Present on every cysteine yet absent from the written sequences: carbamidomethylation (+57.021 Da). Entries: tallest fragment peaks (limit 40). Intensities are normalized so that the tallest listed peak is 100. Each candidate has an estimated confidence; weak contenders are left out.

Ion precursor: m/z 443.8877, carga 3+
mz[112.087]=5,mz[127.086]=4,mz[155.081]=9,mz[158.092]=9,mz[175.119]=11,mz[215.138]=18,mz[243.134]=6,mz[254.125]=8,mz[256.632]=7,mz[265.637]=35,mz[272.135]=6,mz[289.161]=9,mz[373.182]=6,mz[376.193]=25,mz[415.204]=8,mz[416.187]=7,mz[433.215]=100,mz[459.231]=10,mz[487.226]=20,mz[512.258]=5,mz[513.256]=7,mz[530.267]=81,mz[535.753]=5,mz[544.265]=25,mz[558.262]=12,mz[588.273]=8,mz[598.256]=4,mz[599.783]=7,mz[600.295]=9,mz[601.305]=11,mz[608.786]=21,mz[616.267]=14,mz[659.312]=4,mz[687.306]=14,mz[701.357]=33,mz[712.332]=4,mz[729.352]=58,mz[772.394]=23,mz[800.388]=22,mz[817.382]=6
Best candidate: LENRSEAPGSGGR - secure
Modifications: none
Elemental formula: C52H88N20O21
Explained intensity: 87%
Precursor neutral mass: 1328.641 Da
Residues whose order the peaks leave open: N3-R4, S5-E6
Peak labels:
mz[112.087]=5 <Imm-R-NH3>,mz[127.086]=4 <internal PG-CO>,mz[155.081]=9 <internal PG>,mz[158.092]=9 <y(1)-NH3>,mz[175.119]=11 <y(1)>,mz[215.138]=18 <a(2)>,mz[243.134]=6 <b(2)>,mz[254.125]=8 <?>,mz[256.632]=7 <y(6)-H2O++>,mz[265.637]=35 <y(6)++>,mz[272.135]=6 <y(3)-NH3>,mz[289.161]=9 <y(3)>,mz[373.182]=6 <internal RSE>,mz[376.193]=25 <y(4)>,mz[415.204]=8 <y(5)-H2O>,mz[416.187]=7 <y(5)-NH3>,mz[433.215]=100 <y(5)>,mz[459.231]=10 <?>,mz[487.226]=20 <internal ENRS>,mz[512.258]=5 <y(6)-H2O>,mz[513.256]=7 <?>,mz[530.267]=81 <y(6)>,mz[535.753]=5 <y(11)-NH3++>,mz[544.265]=25 <y(11)++>,mz[558.262]=12 <?>,mz[588.273]=8 <?>,mz[598.256]=4 <?>,mz[599.783]=7 <y(12)-H2O++>,mz[600.295]=9 <?>,mz[601.305]=11 <y(7)>,mz[608.786]=21 <y(12)++>,mz[616.267]=14 <?>,mz[659.312]=4 <?>,mz[687.306]=14 <?>,mz[701.357]=33 <a(6)>,mz[712.332]=4 <b(6)-NH3>,mz[729.352]=58 <b(6)>,mz[772.394]=23 <a(7)>,mz[800.388]=22 <b(7)>,mz[817.382]=6 <y(9)>

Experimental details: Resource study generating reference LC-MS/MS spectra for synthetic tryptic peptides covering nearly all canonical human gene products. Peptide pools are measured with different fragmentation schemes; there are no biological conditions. Experimental condition: run type: standard. Note that fragmentation was by HCD. Sample: chemically synthesised peptides.